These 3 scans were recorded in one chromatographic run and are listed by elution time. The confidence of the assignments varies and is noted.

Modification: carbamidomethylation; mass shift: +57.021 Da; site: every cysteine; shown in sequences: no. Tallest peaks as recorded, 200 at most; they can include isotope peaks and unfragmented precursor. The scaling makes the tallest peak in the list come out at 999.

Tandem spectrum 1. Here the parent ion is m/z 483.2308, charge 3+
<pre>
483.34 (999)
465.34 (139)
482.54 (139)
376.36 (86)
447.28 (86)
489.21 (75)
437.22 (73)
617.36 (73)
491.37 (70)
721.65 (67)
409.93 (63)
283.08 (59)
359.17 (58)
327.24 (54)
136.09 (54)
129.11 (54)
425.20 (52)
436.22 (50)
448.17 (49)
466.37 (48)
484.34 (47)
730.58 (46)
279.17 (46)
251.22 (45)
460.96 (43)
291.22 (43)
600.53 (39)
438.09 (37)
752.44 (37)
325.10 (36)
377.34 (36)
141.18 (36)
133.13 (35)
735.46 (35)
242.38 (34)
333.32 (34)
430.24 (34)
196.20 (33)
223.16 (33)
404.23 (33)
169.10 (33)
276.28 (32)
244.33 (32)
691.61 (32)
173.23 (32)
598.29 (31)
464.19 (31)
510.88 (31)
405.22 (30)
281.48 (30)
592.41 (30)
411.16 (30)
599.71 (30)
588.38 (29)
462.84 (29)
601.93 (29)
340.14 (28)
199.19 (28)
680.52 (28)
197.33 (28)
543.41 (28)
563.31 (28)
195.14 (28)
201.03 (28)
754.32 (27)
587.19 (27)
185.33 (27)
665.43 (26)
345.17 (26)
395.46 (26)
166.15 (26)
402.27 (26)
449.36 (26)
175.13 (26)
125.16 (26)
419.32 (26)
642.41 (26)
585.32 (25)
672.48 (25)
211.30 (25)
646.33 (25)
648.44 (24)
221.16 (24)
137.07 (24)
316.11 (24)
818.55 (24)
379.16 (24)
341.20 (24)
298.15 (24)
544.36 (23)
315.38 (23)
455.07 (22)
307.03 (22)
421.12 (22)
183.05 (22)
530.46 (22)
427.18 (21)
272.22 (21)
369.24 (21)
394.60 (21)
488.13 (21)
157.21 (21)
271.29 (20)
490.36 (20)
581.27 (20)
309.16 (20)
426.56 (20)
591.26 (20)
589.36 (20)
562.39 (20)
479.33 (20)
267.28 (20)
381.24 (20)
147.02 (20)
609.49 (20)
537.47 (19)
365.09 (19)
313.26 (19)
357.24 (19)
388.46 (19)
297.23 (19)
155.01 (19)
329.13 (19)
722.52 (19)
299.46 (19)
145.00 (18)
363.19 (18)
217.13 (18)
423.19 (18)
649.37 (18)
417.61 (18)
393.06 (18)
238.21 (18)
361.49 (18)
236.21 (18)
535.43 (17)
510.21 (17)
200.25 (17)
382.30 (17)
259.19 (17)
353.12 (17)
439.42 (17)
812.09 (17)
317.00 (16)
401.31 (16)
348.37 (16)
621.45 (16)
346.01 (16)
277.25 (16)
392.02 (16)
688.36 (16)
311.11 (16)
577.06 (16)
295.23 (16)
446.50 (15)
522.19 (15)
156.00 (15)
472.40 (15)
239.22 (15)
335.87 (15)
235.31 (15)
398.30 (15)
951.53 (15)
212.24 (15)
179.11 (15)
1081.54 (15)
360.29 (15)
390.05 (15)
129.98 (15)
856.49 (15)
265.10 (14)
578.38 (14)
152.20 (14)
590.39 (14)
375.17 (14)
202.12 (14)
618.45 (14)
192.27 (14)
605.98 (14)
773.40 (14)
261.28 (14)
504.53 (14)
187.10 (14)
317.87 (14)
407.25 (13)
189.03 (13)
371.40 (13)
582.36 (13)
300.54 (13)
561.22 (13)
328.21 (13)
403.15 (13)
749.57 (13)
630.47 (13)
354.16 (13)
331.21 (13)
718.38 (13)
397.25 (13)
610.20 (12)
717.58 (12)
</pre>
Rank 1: unknown

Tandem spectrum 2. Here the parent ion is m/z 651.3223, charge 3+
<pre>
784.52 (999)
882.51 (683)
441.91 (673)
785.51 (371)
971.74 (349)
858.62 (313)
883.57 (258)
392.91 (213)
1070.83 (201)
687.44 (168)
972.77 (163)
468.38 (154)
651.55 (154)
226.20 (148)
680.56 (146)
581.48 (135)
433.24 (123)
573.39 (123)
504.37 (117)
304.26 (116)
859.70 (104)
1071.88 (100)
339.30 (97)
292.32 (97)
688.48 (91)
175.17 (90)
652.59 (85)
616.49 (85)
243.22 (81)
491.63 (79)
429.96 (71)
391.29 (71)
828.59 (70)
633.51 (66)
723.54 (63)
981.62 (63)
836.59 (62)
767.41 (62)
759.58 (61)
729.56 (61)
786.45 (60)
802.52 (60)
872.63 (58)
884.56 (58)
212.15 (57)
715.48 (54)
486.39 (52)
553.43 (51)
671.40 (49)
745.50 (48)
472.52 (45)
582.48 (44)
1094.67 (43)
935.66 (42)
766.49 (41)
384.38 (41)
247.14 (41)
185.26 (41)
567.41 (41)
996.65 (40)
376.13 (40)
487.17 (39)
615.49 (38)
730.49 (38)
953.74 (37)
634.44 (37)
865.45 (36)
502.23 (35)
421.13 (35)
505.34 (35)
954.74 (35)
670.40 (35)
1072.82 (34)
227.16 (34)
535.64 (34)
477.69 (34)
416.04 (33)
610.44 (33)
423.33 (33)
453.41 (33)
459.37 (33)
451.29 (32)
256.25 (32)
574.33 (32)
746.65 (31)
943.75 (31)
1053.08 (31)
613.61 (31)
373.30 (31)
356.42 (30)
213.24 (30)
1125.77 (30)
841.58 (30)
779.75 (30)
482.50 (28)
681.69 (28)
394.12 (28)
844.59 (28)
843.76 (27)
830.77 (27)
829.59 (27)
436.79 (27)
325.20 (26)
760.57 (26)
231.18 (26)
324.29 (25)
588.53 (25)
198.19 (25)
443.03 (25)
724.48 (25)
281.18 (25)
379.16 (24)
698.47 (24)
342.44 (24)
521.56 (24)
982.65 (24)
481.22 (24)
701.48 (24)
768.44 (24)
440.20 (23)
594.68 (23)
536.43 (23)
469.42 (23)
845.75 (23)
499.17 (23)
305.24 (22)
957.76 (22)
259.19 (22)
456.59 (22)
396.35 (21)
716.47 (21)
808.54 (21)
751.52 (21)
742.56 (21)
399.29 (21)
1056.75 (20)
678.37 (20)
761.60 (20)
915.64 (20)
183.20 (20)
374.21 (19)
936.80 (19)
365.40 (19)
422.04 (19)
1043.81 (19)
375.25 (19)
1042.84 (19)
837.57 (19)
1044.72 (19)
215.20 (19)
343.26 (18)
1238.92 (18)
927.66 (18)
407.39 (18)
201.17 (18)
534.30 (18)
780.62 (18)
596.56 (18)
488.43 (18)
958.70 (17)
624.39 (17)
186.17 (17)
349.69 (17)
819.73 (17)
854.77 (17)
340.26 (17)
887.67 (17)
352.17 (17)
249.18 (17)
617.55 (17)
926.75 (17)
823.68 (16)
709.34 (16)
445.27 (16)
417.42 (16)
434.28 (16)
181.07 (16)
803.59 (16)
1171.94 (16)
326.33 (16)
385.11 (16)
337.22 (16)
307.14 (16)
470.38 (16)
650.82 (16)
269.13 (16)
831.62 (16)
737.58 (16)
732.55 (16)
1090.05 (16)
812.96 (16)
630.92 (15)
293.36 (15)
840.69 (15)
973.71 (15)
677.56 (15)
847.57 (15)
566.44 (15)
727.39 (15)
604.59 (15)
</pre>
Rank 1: YKVPQLEIVPNS[Phospho]AEER 99%
Formula: C83H135N22O30P
Calculated monoisotopic mass: 1950.9452 Da
Cleavages seen: 12 of 15
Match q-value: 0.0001
From protein: Alpha-S1-casein (CSN1S1, P02662)
Residues: 119-134
Species: Bos taurus
Marked peaks: y1 175.17 | b2 292.32 | y2 304.26 | b3 391.29 | y7-98^2+ 392.91 | y3 433.24 | y3 isotope 434.28 | y7^2+ 441.91 | y4 504.37 | y4 isotope 505.34 | y5-98 573.39 | y5-98 isotope 574.33 | b5 616.49 | b5 isotope 617.55 | y5 671.40 | y6-98 687.44 | y6-98 isotope 688.48 | b6 729.56 | b6 isotope 730.49 | y6-18 767.41 | y7-98 784.52 | b7 858.62 | b7 isotope 859.70 | y7 882.51 | b8 971.74 | b8 isotope 972.77 | y8 981.62 | y8 isotope 982.65 | y9-98 996.65 | b9 1070.83 | b9 isotope 1071.88 | y9 1094.67

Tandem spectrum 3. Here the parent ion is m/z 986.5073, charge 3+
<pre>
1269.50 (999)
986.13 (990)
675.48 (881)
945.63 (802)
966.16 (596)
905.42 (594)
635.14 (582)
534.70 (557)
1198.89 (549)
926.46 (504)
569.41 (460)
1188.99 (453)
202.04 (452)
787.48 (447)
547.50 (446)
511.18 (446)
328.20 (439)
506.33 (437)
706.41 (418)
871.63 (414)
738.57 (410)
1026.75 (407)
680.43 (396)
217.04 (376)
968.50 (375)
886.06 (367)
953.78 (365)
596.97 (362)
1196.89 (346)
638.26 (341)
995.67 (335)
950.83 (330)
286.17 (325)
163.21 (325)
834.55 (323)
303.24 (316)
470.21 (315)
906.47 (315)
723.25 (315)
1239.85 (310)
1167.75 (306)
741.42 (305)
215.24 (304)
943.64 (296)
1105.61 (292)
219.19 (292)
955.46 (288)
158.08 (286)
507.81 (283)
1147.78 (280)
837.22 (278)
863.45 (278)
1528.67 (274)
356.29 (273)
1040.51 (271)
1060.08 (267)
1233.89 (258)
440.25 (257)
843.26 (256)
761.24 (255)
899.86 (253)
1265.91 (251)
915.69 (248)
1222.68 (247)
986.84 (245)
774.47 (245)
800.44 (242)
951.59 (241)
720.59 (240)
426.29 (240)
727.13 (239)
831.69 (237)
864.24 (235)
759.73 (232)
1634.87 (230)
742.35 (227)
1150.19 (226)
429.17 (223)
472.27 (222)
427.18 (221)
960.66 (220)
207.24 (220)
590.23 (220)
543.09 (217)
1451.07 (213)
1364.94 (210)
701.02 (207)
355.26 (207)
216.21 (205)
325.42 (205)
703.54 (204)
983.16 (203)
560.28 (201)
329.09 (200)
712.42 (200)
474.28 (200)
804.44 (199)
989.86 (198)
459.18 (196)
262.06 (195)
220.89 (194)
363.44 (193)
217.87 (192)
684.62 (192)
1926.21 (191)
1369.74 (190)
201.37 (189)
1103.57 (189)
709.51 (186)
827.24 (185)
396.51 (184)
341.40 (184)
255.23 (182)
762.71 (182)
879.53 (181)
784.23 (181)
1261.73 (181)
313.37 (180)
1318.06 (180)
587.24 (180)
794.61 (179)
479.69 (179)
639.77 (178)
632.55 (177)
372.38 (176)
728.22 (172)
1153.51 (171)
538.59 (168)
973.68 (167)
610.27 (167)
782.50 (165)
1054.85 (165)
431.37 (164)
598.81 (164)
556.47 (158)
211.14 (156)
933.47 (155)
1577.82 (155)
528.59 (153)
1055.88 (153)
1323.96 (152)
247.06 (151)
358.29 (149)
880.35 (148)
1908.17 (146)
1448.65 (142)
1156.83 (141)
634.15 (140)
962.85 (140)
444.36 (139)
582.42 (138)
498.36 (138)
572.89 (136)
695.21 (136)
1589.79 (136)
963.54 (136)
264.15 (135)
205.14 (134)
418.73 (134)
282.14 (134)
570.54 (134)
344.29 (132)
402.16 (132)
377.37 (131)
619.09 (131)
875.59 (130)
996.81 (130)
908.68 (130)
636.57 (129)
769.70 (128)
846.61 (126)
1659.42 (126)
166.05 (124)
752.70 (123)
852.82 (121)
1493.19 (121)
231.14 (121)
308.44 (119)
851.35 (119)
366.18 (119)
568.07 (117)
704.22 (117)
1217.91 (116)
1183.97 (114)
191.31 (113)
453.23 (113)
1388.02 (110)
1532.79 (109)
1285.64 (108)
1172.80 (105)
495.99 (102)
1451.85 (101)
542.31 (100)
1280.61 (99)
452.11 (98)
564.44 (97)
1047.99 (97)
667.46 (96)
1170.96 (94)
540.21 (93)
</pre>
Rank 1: unknown

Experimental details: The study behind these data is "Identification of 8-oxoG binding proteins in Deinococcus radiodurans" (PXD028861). The sample was prepared from Deinococcus radiodurans R1 = ATCC 13939 = DSM 20539. Experimental condition: strain: R1 (ATCC 13939); material: whole-cell lysate; genotype: wild type; treatment: 8-oxoG-modified RNA bait; medium: TGY; time: harvested at OD600 0.8; extract: RNA affinity pull-down eluate. The peptides come from proteins digested with trypsin. Ions fragmented via HCD. Fragment masses are of low resolution, good to about 0.5 m/z.